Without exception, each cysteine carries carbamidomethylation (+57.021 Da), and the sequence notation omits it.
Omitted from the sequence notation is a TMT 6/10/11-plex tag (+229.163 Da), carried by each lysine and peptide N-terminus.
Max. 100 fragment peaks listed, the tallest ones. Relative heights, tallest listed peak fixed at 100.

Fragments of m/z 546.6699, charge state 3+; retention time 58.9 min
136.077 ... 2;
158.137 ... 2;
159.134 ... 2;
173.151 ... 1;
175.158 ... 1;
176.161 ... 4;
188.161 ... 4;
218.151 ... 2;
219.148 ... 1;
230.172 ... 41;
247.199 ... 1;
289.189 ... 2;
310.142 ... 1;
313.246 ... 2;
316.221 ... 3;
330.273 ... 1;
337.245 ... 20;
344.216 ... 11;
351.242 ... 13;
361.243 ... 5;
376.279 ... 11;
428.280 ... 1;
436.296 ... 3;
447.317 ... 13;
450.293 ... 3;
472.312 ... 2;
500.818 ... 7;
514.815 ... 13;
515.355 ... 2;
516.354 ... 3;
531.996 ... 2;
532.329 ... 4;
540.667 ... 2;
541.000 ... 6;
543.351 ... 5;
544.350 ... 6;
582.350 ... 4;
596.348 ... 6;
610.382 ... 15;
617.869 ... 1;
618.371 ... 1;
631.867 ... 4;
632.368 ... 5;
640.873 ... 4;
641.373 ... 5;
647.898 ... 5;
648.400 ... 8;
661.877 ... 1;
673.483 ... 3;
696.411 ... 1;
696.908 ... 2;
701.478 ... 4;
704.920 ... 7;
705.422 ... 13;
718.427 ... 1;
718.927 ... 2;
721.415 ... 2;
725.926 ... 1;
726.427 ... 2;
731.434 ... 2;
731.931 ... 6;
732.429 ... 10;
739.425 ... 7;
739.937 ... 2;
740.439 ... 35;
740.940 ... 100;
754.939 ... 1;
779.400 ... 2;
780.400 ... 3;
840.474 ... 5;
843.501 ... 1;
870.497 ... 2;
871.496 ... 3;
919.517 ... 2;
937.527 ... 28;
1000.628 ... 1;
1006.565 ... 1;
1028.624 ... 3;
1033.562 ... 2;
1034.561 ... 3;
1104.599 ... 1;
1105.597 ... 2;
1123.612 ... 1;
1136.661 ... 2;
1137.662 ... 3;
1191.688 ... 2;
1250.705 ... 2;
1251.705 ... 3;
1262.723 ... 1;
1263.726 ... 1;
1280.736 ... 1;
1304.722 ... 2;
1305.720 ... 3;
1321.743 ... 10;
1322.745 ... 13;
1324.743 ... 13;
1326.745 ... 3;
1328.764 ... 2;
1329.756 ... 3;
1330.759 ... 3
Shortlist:
* NKPTEYAK (99%)
Mods: only the fixed ones
Calculated mass: 1636.9757 Da
Precursor mass error: +7.4 ppm
Backbone bonds with an ion: 7 of 7
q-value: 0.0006
Protein match: FAD-dependent protein C-terminal domain-containing protein (Dhaf_1155, B8G0Z9)
Residues: 330-337
Termini: one end was not made by the enzyme
Annotation:
376.28: y1
447.32: y2
610.38: y3
739.43: y4
840.47: y5
937.53: y6
647.90: y7++
344.22: b1
701.48: b2
351.24: b2++
450.29: b4++
1028.62: b5
514.82: b5++
1191.69: b6
596.35: b6++
1262.72: b7
631.87: b7++
721.42: y4-H2O
919.52: y6-H2O
316.22: a1
673.48: a2
1000.63: a5
540.67: parent-H2O+++
541.00: parent-NH3+++
136.08: imm. Y
230.17: intact tag
632.37: b7++ isotope
648.40: y7++ isotope
1263.73: b7 isotope

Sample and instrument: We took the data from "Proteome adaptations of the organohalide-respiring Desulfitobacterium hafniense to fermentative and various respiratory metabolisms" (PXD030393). Organism: Desulfitobacterium hafniense DCB-2. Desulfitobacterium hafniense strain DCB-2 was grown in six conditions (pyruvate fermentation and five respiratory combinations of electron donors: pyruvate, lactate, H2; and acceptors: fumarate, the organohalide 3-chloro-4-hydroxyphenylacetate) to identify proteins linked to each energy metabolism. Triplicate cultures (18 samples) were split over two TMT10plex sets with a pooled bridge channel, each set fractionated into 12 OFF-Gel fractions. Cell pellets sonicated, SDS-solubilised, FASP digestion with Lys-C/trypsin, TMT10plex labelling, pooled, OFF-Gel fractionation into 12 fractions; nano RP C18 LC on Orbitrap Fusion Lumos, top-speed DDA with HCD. Conditions of this sample: strain: DCB-2; material: cells; extract: OFF-Gel peptide fraction; fraction: 11. Protease used: trypsin. The measurements used Orbitrap Fusion Lumos as the mass spectrometer and HCD for fragmentation.